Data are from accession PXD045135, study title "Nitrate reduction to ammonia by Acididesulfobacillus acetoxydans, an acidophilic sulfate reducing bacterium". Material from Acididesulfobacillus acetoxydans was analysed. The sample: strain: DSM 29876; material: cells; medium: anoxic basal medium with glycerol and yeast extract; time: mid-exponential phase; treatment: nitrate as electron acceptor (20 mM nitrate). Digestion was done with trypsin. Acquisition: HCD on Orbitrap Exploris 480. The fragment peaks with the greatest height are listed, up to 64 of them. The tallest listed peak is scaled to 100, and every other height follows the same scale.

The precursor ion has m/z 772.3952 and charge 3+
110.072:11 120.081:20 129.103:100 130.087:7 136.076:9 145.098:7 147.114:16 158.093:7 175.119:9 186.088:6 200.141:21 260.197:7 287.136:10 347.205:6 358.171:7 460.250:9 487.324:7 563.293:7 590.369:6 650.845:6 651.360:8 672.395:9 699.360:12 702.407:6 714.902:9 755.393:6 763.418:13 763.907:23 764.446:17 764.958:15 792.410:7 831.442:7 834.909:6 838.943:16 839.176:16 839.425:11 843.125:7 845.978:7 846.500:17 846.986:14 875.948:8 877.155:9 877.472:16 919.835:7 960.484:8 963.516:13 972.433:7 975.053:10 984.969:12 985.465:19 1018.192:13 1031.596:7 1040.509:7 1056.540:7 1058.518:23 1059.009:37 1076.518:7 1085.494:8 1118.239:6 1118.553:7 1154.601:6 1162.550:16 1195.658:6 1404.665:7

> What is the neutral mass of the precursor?
Multiplying (m/z − 1.00728) by 3 gives a neutral mass of 2314.164 Da.

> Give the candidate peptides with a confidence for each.
1. AKFSEYGKEISDEEAEELLK (90%)

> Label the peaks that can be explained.
120.081 = imm. F, 129.103 = y1-H2O, 130.087 = y1-NH3, 136.076 = imm. Y, 147.114 = y1, 200.141 = b2, 260.197 = y2, 347.205 = b3, 563.293 = b5, 702.407 = y6, 831.442 = y7, 960.484 = y8, 984.969 = y17^2, 985.465 = y17^2+i, 1040.509 = b9, 1058.518 = y18^2, 1076.518 = b19-NH3^2, 1162.550 = y10, 1404.665 = y12

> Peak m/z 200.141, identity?
What appears at m/z 200.141 is b2, namely the first 2 residues (AK), charge 1+.

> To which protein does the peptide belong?
2-isopropylmalate synthase 2 (DEACI_2848, A0A8S0VXX2), residues 361 to 380.